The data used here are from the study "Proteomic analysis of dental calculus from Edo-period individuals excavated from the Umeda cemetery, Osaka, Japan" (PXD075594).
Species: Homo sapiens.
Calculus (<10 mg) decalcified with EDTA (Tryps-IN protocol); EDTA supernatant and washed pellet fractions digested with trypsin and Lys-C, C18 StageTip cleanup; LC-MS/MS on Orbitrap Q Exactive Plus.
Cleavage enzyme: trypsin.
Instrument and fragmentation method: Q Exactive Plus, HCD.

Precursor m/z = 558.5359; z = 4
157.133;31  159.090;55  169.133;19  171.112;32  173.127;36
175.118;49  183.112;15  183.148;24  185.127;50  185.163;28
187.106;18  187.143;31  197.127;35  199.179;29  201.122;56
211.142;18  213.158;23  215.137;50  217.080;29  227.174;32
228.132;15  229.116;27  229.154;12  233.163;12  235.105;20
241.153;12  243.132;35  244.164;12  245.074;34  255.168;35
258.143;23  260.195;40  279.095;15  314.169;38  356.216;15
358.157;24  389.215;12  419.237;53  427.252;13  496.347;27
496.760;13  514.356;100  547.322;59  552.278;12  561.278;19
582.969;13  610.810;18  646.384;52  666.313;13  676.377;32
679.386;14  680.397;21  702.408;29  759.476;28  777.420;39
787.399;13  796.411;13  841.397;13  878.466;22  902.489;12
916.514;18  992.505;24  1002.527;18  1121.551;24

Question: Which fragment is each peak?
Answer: y1 = 175.118, y3 = 419.237, y4^3+ = 183.112, y5 = 676.377, y6 = 777.420, y6^2+ = 389.215, y7 = 878.466, y8 = 992.505, y8^2+ = 496.760, y9 = 1121.551, y9^2+ = 561.278, y10^2+ = 610.810, b2 = 171.112, y9-H2O^2+ = 552.278, y13-NH3^2+ = 796.411, imm. W = 159.090

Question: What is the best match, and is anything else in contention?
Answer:
1. GIWEHQFLVQ(+0.98)NTTEKPFR - firm, 98%